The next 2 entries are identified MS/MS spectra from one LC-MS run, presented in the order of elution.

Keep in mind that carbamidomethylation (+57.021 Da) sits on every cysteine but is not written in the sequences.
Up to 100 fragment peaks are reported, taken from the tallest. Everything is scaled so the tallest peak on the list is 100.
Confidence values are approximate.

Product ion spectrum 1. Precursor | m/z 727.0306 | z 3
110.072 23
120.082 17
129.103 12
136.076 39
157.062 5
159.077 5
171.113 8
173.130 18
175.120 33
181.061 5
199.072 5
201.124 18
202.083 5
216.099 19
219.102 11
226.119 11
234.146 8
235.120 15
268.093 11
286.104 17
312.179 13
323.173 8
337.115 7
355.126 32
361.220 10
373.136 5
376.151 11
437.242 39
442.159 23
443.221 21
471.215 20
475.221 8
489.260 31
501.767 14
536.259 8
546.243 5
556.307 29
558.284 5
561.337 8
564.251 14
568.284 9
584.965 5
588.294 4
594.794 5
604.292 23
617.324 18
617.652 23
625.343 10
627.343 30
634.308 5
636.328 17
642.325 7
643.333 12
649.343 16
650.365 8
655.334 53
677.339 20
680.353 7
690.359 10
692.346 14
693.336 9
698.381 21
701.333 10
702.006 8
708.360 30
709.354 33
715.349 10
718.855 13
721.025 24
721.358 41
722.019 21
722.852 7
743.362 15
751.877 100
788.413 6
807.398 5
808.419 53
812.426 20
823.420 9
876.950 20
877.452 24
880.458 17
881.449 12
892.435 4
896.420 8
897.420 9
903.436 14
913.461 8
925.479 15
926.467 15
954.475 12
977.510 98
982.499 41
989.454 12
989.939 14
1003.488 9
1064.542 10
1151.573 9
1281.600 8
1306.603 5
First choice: SQGGPHLSGAVGEEIRPSMNR
Reliability: 99%
Modifications: none
Neutral mass: 2178.070 Da
Peak assignments:
  751.877 y14(2+)
  808.419 y15(2+)
  655.334 y19(3+)
  721.358 precursor-NH3(3+)
  982.499 y19(2+)
  437.242 y7(2+)
  175.120 y1
  708.360 y13(2+)
  877.452 y16(2+) isotope
  721.025 precursor-H2O(3+)
  604.292 y5
  110.072 imm(H)
  677.339 b7
  876.950 y16(2+)
  216.099 b2
  636.328 y18(3+)
  649.343 a7
  743.362 y6-NH3
  925.479 y17(2+)
  501.767 y8(2+)
  564.251 b6
  536.259 a6
  594.794 y10(2+)
  1306.603 b14
  546.243 b6-H2O
  199.072 b2-NH3
  892.435 b10

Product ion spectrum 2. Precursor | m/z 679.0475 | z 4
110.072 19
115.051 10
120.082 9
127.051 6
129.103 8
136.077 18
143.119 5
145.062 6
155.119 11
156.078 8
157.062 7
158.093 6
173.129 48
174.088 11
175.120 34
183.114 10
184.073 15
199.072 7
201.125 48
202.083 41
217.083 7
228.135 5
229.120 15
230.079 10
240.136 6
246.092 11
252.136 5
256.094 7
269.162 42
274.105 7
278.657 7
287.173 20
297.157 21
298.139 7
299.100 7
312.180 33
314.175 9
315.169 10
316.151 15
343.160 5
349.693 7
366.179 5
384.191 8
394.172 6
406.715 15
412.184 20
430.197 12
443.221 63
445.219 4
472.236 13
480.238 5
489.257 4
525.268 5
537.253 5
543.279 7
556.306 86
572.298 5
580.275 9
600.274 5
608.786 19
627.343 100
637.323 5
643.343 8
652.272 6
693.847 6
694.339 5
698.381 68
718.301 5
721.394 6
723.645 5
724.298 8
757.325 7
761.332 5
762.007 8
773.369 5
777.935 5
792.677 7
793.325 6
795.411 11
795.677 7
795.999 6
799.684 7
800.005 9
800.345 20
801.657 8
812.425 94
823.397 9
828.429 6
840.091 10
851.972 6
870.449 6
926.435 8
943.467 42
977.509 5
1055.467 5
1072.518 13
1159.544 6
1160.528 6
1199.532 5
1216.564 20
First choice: [Carbamyl]-GGSLDINDGHCGTGLGSEMNAALMHR
Reliability: 90%
Modifications: carbamylation on the N-terminus
Neutral mass: 2712.161 Da
Peak assignments:
  627.343 y5
  812.425 y7
  556.306 y4
  698.381 y6
  443.221 y3
  173.129 SL-CO internal
  201.125 SL internal
  943.467 y8
  202.083 ND-CO internal
  175.120 y1
  312.180 y2
  1216.564 y11
  110.072 imm(H)
  608.786 y11(2+)
  229.120 LD internal
  406.715 y7(2+)
  316.151 SLD internal
  1072.518 y9
  472.236 y8(2+)
  246.092 MN internal
  230.079 ND internal
  315.169 GLGS internal
  183.114 SL-H2O internal
  580.275 y10(2+)
  314.175 y5(2+)
  926.435 y8-NH3
  217.083 SE internal
  274.105 GSE internal
  349.693 y6(2+)
  278.657 y4(2+)
  256.094 GSE-H2O internal
  199.072 SE-H2O internal
  127.051 GS-H2O internal
  145.062 GS internal
  158.093 y1-NH3
  1159.544 y10
  1199.532 y11-NH3
  600.274 y11-NH3(2+)
  228.135 IN internal

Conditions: This one is from Homo sapiens. The enzyme used for digestion was trypsin. For these spectra the fragmentation method was HCD.